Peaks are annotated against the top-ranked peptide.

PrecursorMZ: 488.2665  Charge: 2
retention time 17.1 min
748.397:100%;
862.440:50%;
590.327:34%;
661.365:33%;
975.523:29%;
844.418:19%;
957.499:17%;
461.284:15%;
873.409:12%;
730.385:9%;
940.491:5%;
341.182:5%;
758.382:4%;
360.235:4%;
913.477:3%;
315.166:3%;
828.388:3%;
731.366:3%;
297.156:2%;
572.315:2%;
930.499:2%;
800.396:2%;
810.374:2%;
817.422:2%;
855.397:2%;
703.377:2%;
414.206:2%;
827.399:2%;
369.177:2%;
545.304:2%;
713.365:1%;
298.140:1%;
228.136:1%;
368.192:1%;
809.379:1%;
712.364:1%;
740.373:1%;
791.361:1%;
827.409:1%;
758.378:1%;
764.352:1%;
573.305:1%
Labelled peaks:
ion	m/z
y6	748.397
y7	862.440
y4	590.327
y5	661.365
p	975.523
y3	461.284
y6-H2O	730.385
y2	360.235
b3	315.166
y6-NH3	731.366
b3-H2O	297.156
y4-H2O	572.315
b4-NH3	369.177
b3-NH3	298.140
b2	228.136
b4-H2O	368.192
y4-NH3	573.305
Leading candidate: LNSAETK(cam)R
Est. probability: 75%
Other contenders: something else - 25%
Measured neutral mass: 974.518 Da

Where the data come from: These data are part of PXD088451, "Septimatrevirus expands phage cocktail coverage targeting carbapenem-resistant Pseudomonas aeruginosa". The proteins were cleaved with trypsin. What were the spectra measured on? timsTOF HT.